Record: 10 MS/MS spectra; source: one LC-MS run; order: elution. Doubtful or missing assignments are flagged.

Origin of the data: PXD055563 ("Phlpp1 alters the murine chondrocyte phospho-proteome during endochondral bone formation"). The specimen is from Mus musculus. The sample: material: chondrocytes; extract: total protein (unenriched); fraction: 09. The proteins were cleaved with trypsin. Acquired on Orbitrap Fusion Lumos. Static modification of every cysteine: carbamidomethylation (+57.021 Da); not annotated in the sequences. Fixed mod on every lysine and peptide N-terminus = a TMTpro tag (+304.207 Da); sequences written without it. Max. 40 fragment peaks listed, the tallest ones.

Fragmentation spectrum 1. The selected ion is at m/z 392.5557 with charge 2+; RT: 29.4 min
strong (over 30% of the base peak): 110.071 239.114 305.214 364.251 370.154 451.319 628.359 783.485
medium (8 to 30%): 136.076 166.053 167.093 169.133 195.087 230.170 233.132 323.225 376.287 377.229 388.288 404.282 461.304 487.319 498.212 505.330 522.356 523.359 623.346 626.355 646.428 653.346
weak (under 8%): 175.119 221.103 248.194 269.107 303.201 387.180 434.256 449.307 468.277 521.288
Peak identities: -
First choice: unidentified
Observed mass: 783.097 Da

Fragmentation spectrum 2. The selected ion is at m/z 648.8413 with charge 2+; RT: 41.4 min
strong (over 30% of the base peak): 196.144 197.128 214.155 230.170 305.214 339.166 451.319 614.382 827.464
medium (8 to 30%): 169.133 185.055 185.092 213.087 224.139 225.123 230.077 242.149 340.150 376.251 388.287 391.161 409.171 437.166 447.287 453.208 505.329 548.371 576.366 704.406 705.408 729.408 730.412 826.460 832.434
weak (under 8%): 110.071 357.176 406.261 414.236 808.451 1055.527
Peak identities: -
First choice: no confident match
Observed mass: 1295.668 Da

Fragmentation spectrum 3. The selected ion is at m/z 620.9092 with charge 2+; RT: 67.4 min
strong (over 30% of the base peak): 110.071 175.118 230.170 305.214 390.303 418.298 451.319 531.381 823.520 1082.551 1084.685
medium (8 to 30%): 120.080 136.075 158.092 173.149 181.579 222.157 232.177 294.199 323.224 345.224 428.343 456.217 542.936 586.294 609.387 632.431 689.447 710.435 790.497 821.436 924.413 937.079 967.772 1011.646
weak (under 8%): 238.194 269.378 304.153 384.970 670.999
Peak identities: -
First choice: no reliable match
Observed mass: 1239.804 Da

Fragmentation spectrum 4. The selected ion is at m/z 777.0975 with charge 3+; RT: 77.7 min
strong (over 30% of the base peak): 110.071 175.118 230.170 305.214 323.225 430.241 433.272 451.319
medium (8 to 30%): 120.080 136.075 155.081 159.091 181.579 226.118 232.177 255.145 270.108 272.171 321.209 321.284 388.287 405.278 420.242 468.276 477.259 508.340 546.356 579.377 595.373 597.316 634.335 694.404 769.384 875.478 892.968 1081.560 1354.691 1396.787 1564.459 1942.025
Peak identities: -
First choice: no reliable match
Observed mass: 2328.271 Da

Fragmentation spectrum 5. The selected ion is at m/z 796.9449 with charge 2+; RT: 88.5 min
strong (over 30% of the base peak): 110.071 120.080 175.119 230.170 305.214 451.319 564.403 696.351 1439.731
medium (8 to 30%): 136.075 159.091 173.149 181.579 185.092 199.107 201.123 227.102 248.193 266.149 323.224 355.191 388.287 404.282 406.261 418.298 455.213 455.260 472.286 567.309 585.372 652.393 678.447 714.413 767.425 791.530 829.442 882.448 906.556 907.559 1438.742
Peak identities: -
First choice: no confident match
Observed mass: 1591.875 Da

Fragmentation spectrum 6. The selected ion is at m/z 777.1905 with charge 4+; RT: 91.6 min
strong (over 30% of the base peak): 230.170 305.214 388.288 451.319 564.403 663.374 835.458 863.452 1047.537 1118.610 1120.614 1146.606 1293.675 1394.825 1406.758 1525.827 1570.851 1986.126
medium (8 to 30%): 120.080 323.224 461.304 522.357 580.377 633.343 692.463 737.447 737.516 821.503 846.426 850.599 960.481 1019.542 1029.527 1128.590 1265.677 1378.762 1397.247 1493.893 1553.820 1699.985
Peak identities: -
First choice: no peptide assigned
Observed mass: 3104.733 Da

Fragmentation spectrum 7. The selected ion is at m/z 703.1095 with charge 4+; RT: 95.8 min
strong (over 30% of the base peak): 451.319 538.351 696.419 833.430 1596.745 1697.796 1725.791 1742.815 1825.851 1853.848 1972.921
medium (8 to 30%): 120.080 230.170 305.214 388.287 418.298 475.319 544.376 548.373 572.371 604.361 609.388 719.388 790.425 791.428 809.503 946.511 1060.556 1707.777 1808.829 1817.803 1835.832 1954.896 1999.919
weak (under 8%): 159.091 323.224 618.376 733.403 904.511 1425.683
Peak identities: -
First choice: no peptide assigned
Observed mass: 2808.409 Da

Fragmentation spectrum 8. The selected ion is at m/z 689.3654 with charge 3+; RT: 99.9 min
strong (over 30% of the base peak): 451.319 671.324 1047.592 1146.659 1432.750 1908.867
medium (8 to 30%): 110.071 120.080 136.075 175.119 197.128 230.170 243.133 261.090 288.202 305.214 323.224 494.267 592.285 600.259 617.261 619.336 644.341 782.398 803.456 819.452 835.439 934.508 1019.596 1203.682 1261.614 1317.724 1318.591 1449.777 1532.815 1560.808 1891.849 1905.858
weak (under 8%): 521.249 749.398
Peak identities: -
First choice: unknown
Observed mass: 2065.074 Da

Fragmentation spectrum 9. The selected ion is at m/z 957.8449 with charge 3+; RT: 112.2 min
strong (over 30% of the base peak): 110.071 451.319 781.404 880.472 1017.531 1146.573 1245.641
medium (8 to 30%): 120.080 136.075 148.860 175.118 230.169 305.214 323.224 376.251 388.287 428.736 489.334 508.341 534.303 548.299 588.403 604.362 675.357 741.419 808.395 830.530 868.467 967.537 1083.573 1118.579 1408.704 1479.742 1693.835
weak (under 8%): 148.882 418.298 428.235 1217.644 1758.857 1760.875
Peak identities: -
First choice: no confident match
Observed mass: 2870.513 Da

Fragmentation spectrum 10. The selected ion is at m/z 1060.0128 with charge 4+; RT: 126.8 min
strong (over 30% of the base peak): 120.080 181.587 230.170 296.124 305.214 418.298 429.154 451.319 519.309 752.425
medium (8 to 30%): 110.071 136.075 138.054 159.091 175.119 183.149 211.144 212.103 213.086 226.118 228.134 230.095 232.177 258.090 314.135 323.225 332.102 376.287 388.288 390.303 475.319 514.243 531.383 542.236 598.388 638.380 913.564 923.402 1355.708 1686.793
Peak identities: -
First choice: no peptide assigned
Observed mass: 4236.022 Da